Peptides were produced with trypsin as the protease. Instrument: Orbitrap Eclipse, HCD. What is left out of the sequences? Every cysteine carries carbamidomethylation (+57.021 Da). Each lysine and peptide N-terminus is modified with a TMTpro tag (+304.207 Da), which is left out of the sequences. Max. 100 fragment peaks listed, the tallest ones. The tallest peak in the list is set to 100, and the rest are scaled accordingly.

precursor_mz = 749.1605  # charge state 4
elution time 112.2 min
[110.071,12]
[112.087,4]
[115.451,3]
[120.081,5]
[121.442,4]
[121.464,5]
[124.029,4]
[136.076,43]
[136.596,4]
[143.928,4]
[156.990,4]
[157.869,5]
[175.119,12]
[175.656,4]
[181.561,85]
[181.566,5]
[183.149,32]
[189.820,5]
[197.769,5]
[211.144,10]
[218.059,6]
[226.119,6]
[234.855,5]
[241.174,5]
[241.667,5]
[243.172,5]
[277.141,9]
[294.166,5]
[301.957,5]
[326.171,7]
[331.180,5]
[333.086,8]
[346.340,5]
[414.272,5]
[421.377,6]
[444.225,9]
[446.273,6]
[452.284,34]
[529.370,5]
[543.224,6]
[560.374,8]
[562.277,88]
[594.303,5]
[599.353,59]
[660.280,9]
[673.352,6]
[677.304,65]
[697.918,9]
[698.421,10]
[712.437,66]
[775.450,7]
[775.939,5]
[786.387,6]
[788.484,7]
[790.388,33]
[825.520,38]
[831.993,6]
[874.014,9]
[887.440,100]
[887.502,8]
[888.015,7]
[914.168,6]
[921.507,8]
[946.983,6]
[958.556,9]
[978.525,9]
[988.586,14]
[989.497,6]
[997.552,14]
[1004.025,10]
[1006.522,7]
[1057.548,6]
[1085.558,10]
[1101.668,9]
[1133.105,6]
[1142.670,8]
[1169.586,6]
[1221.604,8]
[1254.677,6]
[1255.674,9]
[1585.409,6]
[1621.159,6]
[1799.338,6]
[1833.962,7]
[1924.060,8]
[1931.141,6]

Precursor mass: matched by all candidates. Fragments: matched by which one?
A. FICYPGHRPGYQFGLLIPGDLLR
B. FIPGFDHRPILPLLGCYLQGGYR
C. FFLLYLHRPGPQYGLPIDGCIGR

Result: C, FFLLYLHRPGPQYGLPIDGCIGR. The matched b and y ions number 3 for A, 2 for B and 17 for C.

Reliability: firm
What each peak is: 110.071 = imm. H | 112.087 = imm. R-NH3 | 120.081 = imm. F | 136.076 = imm. Y | 175.119 = y1 | 183.149 = int. LP-CO | 211.144 = int. LP | 218.059 = int. GC | 226.119 = int. PQ | 294.166 = int. HR | 326.171 = int. PID | 333.086 = int. DGC | 444.225 = y8++ | 452.284 = b1 | 543.224 = int. PIDGC | 562.277 = y5 | 599.353 = b2 | 660.280 = y6-NH3 | 677.304 = y6 | 697.918 = b8++ | 698.421 = b8++ iso1 | 712.437 = b3 | 790.388 = y7 | 825.520 = b4 | 887.440 = y8 | 921.507 = b21+++ | 946.983 = y17++ | 988.586 = b5 | 997.552 = b14++ | 1057.548 = y10 | 1101.668 = b6